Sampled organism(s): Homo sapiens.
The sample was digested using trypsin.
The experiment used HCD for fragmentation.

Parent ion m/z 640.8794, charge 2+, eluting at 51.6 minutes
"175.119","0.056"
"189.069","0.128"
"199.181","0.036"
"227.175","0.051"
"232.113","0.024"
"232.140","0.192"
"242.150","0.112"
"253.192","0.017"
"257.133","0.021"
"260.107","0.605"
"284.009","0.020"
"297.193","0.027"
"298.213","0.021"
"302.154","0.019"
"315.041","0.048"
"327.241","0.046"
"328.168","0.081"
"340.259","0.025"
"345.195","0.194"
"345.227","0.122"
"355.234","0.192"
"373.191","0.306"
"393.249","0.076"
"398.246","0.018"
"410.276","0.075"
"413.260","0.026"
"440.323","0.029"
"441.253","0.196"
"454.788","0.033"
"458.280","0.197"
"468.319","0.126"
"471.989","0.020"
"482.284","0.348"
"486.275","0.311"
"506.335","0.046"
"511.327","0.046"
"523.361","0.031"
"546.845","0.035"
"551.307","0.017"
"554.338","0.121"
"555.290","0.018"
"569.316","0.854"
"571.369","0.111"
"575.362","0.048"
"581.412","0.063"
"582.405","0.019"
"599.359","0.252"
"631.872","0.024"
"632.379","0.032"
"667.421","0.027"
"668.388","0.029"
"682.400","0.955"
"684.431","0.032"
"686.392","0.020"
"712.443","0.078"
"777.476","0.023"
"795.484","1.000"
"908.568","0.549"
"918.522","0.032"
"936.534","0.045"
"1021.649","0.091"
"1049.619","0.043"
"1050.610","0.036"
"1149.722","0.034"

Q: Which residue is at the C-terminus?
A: R (arginine).

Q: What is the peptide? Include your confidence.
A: MGALLLLSHLGR (prob. 0.99)

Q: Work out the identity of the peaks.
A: y1 (175.119) | b2 (189.069) | LL-CO internal (199.181) | LL internal (227.175) | a3 (232.113) | y2 (232.140) | GAL internal (242.150) | b3 (260.107) | ALL internal (298.213) | LLL internal (340.259) | a4 (345.195) | y3 (345.227) | GALL internal (355.234) | b4 (373.191) | y7++ (398.246) | y8++ (454.788) | a5 (458.280) | y4 (482.284) | b5 (486.275) | y9++ (511.327) | y10++ (546.845) | y5-H2O (551.307) | y5 (569.316) | y11++ (575.362) | b6 (599.359) | prec-H2O++ (631.872) | prec-H2O++ isotope (632.379) | y6 (682.400) | b7 (712.443) | y7-H2O (777.476) | y7 (795.484) | y8 (908.568) | b9-H2O (918.522) | b9 (936.534) | y9 (1021.649) | b10 (1049.619) | y11 (1149.722)

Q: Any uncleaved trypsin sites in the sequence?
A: No missed cleavages.